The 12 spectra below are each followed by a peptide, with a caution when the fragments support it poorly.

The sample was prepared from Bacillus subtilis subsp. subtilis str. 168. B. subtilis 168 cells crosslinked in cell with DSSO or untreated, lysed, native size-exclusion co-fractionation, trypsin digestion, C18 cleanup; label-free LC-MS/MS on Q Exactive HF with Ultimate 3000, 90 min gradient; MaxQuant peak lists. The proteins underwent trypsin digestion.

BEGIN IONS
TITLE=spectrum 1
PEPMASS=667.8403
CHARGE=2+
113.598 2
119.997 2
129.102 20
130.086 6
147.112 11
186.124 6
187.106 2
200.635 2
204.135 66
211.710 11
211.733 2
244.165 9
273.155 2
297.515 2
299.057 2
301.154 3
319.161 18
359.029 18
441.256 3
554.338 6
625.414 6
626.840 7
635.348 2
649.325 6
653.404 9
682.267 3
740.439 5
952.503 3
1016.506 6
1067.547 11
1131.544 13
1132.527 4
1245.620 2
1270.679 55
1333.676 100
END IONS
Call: RQGVLVSM(ox)EN(deam)GK, probability 99%
Species: Bacillus subtilis
Explained peaks: 204.135 (y2), 129.102 (y1-H2O), 319.161 (y3), 1131.544 (b10), 1067.547 (b10-CH4SO), 147.112 (y1), 653.404 (b6), 625.414 (a6), 186.124 (y2-H2O), 1016.506 (b9), 554.338 (b5), 130.086 (y1-NH3), 740.439 (b7), 441.256 (b4), 682.267 (y6), 187.106 (y2-NH3)

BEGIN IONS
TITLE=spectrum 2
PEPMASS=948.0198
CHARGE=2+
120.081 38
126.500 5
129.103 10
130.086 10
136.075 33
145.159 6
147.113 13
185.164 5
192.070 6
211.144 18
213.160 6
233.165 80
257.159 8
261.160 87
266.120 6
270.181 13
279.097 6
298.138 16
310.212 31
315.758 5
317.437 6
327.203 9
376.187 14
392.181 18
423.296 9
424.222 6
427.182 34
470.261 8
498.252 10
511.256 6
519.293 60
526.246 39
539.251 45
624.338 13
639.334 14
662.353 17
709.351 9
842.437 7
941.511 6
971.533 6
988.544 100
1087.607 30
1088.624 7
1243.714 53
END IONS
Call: FLYDIGVVPTKE(me)PFQK, probability 90%
Species: Bacillus subtilis
Explained peaks: 988.544 (y8), 261.160 (b2), 233.165 (a2), 519.293 (y4), 1243.714 (y11), 539.251 (b4), 120.081 (imm F), 136.075 (imm Y), 1087.607 (y9), 392.181 (int. LYD), 662.353 (y5), 147.113 (y1), 270.181 (int. IGV), 129.103 (y1-H2O), 130.086 (y1-NH3), 709.351 (b6), 327.203 (int. PTK), 470.261 (int. PTKE(me)), 257.159 (y2-H2O), 424.222 (b3), 971.533 (y8-NH3), 511.256 (a4), 279.097 (int. YD)

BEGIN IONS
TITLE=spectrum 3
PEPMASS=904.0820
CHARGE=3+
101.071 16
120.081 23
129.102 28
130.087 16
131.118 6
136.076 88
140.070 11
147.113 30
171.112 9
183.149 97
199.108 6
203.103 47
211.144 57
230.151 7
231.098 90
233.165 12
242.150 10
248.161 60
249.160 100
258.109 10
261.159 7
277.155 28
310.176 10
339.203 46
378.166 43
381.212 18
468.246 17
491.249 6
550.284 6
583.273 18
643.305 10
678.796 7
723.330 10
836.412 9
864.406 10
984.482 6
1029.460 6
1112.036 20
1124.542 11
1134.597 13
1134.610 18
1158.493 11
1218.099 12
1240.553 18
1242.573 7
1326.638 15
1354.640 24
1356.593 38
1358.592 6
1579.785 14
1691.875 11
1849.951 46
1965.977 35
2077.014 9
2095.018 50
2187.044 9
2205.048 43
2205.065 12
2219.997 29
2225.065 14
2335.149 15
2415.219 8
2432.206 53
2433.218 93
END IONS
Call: unknown

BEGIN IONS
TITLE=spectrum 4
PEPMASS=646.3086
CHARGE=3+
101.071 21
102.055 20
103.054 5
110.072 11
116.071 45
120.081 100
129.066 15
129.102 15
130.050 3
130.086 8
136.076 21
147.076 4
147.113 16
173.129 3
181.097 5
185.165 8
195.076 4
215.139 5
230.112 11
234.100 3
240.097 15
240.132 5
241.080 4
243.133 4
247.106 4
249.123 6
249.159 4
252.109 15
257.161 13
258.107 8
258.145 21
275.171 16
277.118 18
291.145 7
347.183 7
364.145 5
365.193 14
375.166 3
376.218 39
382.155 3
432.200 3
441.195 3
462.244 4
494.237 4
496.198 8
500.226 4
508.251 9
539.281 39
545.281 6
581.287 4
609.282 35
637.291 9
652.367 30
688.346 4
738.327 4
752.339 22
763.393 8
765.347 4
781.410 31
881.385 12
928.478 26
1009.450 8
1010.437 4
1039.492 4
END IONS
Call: M(ox)PHNLE(me)EQFEIYTQK, probability 60% or M(ox)PHNLEE(me)QFEIYTQK, probability 20% or MPH(ox)NLE(me)EQFEIYTQK, probability 5%
Species: Bacillus subtilis
Explained peaks for the leading candidate: 120.081 (imm F), 376.218 (y3), 539.281 (y4), 609.282 (b5), 781.410 (y6), 652.367 (y5), 928.478 (y7), 752.339 (b6), 101.071 (imm Q), 258.145 (y2-NH3), 136.076 (imm Y), 102.055 (imm E), 277.118 (int. FE), 275.171 (y2), 147.113 (y1), 240.097 (int. EQ-H2O), 252.109 (int. HN), 129.102 (y1-H2O), 365.193 (int. HNL), 257.161 (y2-H2O), 881.385 (b7), 110.072 (imm H), 230.112 (int. TQ), 508.251 (int. HNLE(me)), 1009.450 (b8), 130.086 (y1-NH3), 496.198 (b4), 763.393 (y6-H2O), 258.107 (int. EQ), 249.123 (int. FE-CO), 545.281 (b5-CH4SO), 215.139 (int. EI-CO), 364.145 (b3-H2O), 181.097 (b2-CH4SO), 688.346 (b6-CH4SO), 243.133 (int. EI), 462.244 (int. PHNL), 581.287 (a5), 441.195 (b7^2), 432.200 (b4-CH4SO), 382.155 (b3)

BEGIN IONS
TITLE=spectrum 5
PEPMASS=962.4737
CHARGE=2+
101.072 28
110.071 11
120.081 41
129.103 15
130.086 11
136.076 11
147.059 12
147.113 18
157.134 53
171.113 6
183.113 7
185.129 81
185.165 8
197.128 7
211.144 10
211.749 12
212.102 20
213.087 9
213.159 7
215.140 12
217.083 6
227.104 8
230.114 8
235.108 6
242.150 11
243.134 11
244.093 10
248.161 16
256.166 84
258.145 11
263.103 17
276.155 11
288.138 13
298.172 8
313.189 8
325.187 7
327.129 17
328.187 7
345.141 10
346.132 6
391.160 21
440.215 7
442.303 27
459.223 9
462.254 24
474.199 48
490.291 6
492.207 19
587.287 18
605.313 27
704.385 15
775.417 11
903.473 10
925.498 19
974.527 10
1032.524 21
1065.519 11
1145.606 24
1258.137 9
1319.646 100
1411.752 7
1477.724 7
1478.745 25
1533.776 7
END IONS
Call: FDQTIC[+71.0371]LEQAVE[+14.0157]SVEK, probability 40%
Explained peaks: 1319.646 (b11), 474.199 (b4-H2O), 120.081 (imm F), 101.072 (imm Q), 605.313 (y5), 462.254 (y4), 1145.606 (y10), 1032.524 (y9), 391.160 (b3), 212.102 (int. QT-H2O), 492.207 (b4), 147.113 (y1), 587.287 (b5-H2O), 263.103 (b2), 327.129 (int. DQT-H2O), 704.385 (y6), 129.103 (y1-H2O), 288.138 (int. IC[+71.0371]), 215.140 (int. TI), 130.086 (y1-NH3), 276.155 (y2), 775.417 (y7), 258.145 (y2-H2O), 243.134 (int. LE), 244.093 (int. DQ), 345.141 (int. DQT), 903.473 (y8), 230.114 (int. QT), 1533.776 (y13), 197.128 (int. TI-H2O), 235.108 (a2), 171.113 (int. AV)

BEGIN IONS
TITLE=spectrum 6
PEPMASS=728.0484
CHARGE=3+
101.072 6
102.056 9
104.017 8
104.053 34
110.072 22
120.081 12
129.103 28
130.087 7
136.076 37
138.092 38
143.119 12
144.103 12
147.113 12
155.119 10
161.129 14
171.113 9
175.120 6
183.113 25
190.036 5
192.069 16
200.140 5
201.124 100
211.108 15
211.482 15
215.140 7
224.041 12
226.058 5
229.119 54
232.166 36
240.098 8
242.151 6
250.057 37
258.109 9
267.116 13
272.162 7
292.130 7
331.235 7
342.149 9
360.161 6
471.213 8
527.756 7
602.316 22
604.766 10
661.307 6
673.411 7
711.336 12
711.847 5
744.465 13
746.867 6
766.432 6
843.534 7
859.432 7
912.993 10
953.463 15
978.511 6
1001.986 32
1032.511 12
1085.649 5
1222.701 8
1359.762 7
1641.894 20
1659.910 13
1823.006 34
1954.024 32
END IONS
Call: unassigned

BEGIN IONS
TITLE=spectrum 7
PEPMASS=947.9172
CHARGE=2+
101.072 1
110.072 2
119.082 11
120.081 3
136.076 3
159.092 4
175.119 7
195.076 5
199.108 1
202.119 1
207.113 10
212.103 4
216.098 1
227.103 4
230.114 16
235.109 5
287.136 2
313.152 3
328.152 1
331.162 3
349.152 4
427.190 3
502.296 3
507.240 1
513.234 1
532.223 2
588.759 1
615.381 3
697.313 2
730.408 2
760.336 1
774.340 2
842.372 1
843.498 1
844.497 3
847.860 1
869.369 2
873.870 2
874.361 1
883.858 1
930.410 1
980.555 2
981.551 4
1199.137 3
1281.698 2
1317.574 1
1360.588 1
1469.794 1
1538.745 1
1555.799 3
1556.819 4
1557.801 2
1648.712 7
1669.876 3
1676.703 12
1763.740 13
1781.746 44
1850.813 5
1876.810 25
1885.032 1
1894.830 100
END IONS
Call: SFNWYQQVIATNGESL plus a calcium ion in place of two protons (+37.947 Da), site not determined, probability 25% or SFNWYQQVIATNGESI and a calcium ion in place of two protons (+37.947 Da), position not fixed by the fragments, probability 15%
Explained peaks for the leading candidate: 1894.830 (parent), 1763.740 (b15), 1676.703 (b14), 207.113 (a2), 1648.712 (a14), 235.109 (b2), 349.152 (b3), 159.092 (imm W), 136.076 (imm Y), 120.081 (imm F), 101.072 (imm Q), 842.372 (y8)

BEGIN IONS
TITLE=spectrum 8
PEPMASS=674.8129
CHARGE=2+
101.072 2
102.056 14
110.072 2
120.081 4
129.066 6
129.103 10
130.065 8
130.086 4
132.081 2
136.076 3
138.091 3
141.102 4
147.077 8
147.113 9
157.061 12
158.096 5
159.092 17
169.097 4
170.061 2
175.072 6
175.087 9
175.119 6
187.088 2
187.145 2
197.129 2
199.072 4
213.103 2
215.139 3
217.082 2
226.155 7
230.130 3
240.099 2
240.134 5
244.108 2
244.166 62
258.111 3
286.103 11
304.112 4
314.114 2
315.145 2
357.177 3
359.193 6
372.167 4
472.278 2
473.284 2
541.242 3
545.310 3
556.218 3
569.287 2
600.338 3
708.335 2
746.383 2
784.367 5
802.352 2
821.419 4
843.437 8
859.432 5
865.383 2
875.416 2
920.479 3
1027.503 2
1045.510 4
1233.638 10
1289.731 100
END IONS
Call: SSEWGW(ox)QIDPK, probability 35% or SSEW(ox)GWQIDPK, probability 35%
Explained peaks for the leading candidate: 244.166 (y2), 159.092 (imm W), 102.056 (imm E), 157.061 (b2-H2O), 286.103 (b3-H2O), 129.103 (y1-H2O), 147.113 (y1), 147.077 (a2), 226.155 (y2-H2O), 175.072 (b2), 359.193 (y3), 859.432 (y7), 1045.510 (y8), 130.086 (y1-NH3), 304.112 (b3), 600.338 (y5), 357.177 (int. QID), 101.072 (imm Q), 472.278 (y4), 1027.503 (y8-H2O)

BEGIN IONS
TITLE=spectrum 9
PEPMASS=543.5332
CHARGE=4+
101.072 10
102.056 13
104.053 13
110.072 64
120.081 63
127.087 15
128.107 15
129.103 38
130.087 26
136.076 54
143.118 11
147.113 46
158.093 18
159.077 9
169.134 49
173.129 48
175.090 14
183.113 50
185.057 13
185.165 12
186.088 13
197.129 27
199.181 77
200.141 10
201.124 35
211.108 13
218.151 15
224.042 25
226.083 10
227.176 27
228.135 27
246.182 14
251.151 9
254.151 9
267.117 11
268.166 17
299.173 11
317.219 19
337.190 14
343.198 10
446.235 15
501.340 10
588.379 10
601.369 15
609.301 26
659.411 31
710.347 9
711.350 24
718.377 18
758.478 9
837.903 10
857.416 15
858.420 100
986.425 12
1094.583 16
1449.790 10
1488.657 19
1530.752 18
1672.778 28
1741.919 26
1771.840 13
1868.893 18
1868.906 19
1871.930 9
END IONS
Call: LNAMYQ(deam)AAHHQFVASALAVK, probability 50% or LNAMYQAAHHQ(deam)FVASALAVK, probability 35% or LNAMYQAAHHQFVASALAVK as its M+1 isotope, probability 10%
Species: Bacillus subtilis
Explained peaks for the leading candidate: 110.072 (imm H), 120.081 (imm F), 136.076 (imm Y), 147.113 (y1), 129.103 (y1-H2O), 659.411 (y7), 228.135 (b2), 1741.919 (y16), 130.087 (y1-NH3), 317.219 (y3), 246.182 (y2), 104.053 (imm M), 211.108 (b2-NH3), 299.173 (b3), 101.072 (imm Q), 588.379 (y6), 200.141 (a2), 343.198 (int. ASAL), 1449.790 (y14), 501.340 (y5), 758.478 (y8)

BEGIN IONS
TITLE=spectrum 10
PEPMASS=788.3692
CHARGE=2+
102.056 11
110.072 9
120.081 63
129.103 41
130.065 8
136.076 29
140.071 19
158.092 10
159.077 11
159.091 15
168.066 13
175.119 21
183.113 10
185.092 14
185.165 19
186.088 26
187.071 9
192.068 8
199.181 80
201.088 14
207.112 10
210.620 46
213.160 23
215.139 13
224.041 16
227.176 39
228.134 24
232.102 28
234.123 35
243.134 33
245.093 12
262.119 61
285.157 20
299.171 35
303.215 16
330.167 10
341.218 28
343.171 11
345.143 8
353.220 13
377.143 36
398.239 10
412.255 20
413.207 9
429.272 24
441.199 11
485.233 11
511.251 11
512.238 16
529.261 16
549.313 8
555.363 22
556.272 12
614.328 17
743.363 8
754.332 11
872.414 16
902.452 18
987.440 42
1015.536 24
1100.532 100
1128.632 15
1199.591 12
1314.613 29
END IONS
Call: NFDVLDEETGLAD(-h2o)R, probability 80% or NFDVLDEET(-h2o)GLADR, probability 10%
Species: Bacillus subtilis
Explained peaks for the leading candidate: 1100.532 (y10), 120.081 (imm F), 262.119 (b2), 987.440 (y9), 377.143 (b3), 234.123 (a2), 1314.613 (y12), 175.119 (y1), 614.328 (y6), 872.414 (y8), 245.093 (b2-NH3), 1199.591 (y11), 102.056 (imm E), 343.171 (y3), 158.092 (y1-NH3), 743.363 (y7)

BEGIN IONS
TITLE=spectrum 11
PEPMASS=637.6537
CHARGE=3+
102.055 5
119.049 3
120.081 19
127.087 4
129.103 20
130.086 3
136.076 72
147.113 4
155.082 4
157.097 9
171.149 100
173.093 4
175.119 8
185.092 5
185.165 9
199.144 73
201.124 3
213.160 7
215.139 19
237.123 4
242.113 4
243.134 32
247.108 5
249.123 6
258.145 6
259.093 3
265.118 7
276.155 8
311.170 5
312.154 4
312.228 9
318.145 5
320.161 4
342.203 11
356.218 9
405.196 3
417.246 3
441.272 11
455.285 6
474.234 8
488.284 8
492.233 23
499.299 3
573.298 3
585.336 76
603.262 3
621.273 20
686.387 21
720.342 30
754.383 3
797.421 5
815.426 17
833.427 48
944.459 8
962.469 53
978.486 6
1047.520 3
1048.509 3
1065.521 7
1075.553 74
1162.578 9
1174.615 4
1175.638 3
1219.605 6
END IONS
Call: GVYTAVTGPSYETPAE(me)VR, probability 85%
Species: Bacillus subtilis
Explained peaks: 585.336 (y5), 136.076 (imm Y), 686.387 (y6), 129.103 (a2), 815.426 (y7), 157.097 (b2), 1162.578 (y10), 175.119 (y1), 474.234 (b5-H2O), 488.284 (y4), 1065.521 (y9), 258.145 (int. VTG), 978.486 (y8), 1219.605 (y11), 102.055 (imm E), 797.421 (y7-H2O), 242.113 (int. GPS), 312.154 (int. PAE(me)), 320.161 (b3), 417.246 (y3), 1047.520 (y9-H2O)

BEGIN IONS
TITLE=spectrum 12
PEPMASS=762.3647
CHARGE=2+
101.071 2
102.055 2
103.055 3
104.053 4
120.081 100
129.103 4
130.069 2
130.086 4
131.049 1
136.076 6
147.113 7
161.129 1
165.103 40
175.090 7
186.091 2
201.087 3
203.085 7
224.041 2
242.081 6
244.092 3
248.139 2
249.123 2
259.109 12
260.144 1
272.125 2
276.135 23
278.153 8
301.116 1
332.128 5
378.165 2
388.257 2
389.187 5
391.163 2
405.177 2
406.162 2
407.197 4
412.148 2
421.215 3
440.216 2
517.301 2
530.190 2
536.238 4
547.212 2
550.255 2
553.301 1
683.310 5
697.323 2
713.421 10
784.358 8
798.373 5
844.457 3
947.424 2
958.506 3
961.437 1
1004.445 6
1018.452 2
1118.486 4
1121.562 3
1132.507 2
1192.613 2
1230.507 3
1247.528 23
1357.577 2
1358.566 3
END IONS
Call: MAEAYNMPVE(me)NIK, probability 45%
Explained peaks: 713.421 (y6), 147.113 (y1), 175.090 (a2), 203.085 (b2), 136.076 (imm Y), 332.128 (b3), 129.103 (y1-H2O), 104.053 (imm M), 130.086 (y1-NH3), 958.506 (y8), 1121.562 (y9), 844.457 (y7), 272.125 (int. AEA), 102.055 (imm E), 1192.613 (y10), 517.301 (y4)